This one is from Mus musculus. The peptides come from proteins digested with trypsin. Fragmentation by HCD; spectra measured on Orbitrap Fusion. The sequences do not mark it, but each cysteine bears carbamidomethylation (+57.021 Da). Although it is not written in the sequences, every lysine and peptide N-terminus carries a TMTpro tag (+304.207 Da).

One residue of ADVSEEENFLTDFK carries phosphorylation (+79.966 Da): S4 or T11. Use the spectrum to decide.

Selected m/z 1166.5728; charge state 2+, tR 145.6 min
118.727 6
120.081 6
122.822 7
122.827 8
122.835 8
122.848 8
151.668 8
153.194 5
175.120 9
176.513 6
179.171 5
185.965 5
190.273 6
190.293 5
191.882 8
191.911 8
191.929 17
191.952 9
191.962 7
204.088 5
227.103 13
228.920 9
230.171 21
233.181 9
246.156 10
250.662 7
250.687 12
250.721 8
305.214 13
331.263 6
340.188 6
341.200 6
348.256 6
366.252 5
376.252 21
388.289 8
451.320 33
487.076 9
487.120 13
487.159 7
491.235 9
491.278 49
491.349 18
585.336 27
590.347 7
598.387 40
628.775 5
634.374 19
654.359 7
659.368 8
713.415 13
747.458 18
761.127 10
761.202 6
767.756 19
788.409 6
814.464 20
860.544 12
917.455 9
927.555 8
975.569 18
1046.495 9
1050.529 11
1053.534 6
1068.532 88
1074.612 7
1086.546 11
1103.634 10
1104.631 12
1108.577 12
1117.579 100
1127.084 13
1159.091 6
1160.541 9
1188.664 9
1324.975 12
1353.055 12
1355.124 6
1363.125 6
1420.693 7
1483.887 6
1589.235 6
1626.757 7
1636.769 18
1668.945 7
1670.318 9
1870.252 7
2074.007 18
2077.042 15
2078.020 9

With the modification on S4 there is a fit to y4+ at 814.464, y5+ at 927.555 and y7+ at 1188.664; with it on T11 there is not. ADVS(+79.97)EEENFLTDFK, modified at S4.

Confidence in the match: confident
Interpreted peaks:
precursor-H3PO4++ 1117.579
b2+ 491.278
y2+ 598.387
y1+ 451.320
b1+ 376.252
y4+ 814.464
b12-H3PO4+ 1636.769
y3+ 713.415
cleaved tag 305.214
b6-H3PO4+ 917.455
b8-H3PO4+ 1160.541
y7+ 1188.664
b7-H3PO4+ 1046.495
y5+ 927.555
b4-H3PO4+ 659.368
b10-H3PO4+ 1420.693
b3+ 590.347
y6+ 1074.612
imm(F) 120.081
a1+ 348.256